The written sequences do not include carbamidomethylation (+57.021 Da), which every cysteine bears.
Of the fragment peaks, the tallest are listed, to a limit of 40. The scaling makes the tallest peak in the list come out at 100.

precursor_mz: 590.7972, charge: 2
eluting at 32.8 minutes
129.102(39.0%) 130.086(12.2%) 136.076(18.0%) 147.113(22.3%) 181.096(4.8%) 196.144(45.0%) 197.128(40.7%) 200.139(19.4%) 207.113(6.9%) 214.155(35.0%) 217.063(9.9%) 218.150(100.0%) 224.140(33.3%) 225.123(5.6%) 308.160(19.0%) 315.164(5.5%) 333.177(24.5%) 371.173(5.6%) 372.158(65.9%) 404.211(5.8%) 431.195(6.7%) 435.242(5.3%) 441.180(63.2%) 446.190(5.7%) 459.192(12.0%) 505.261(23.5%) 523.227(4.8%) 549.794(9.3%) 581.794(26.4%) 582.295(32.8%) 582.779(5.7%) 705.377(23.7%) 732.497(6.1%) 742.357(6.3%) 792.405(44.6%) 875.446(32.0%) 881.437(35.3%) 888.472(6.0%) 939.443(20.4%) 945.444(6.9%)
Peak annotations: 218.150 -> y2+ | 372.158 -> b3-NH3+ | 792.405 -> y8+ | 129.102 -> y1-H2O+ | 214.155 -> a2+ | 224.140 -> b2-H2O+ | 582.295 -> prec-H2O++ M+1 | 875.446 -> y9-CH4SO+ | 581.794 -> prec-H2O++ | 333.177 -> y3+ | 705.377 -> y7+ | 505.261 -> y5+ | 147.113 -> y1+ | 939.443 -> y9+ | 200.139 -> y2-H2O+ | 130.086 -> y1-NH3+ | 459.192 -> b4-NH3+ | 945.444 -> b9-H2O+ | 404.211 -> y4+ | 225.123 -> b2-NH3+ | 371.173 -> b3-H2O+ | 315.164 -> y3-H2O+
Peptide matches:
- QLM(ox)SLSTADAK (confidence 0.99)

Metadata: The sample was obtained from Homo sapiens. Which fragmentation method? HCD.